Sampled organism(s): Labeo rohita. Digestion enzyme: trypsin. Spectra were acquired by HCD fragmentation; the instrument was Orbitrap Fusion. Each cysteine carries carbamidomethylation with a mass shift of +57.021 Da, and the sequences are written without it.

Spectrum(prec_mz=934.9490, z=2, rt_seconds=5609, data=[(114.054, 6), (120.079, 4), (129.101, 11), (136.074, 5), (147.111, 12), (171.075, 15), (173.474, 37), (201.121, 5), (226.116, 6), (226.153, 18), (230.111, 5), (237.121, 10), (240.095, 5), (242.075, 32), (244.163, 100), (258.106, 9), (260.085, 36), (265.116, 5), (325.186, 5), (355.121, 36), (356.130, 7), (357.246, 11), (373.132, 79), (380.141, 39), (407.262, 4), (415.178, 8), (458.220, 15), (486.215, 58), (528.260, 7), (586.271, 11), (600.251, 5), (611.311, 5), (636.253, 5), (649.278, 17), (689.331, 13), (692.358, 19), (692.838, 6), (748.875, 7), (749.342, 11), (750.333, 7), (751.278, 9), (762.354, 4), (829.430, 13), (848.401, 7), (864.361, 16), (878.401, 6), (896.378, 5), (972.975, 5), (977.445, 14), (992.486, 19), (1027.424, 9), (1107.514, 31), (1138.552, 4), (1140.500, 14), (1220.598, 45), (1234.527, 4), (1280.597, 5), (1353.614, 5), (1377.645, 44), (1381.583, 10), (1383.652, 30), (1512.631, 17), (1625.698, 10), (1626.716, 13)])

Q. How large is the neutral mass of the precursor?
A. It is 1867.883 Da, since (m/z − 1.00728) × 2 gives that value.

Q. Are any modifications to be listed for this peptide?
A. Yes: acetylation on the N-terminus.

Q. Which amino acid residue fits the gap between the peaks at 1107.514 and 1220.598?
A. Peak-to-peak difference 113.084; matches leucine or isoleucine (L/I), residue mass 113.084.

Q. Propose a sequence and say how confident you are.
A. (+42.01)-AGSDLYLDYHGFMLPK, 99%

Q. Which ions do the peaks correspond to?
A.
| m/z | ion |
|---|---|
| 114.05 | b(1) |
| 120.08 | imm(F) |
| 129.10 | y(1)-H2O |
| 136.07 | imm(Y) |
| 147.11 | y(1) |
| 171.08 | b(2) |
| 226.15 | y(2)-H2O |
| 230.11 | a(3) |
| 240.10 | b(3)-H2O |
| 242.08 | internal GSD-H2O |
| 244.16 | y(2) |
| 258.11 | b(3) |
| 260.09 | internal GSD |
| 355.12 | b(4)-H2O |
| 357.25 | y(3) |
| 373.13 | b(4) |
| 458.22 | a(5) |
| 486.22 | b(5) |
| 649.28 | b(6) |
| 748.88 | y(12) 2+ |
| 762.35 | b(7) |
| 829.43 | y(7) |
| 992.49 | y(8) |
| 1107.51 | y(9) |
| 1220.60 | y(10) |
| 1234.53 | b(11) |
| 1381.58 | b(12) |
| 1383.65 | y(11) |
| 1512.63 | b(13) |
| 1625.70 | b(14) |

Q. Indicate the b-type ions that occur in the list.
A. b1, b2, b3, b4, b5, b6, b7, b11, b12, b13 and b14.

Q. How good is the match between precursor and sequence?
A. With a calculated m/z of 934.9480, the error comes to +1.1 ppm.

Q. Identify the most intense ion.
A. The peak at m/z 244.163 is y(2): the last 2 residues (PK), charge 1+.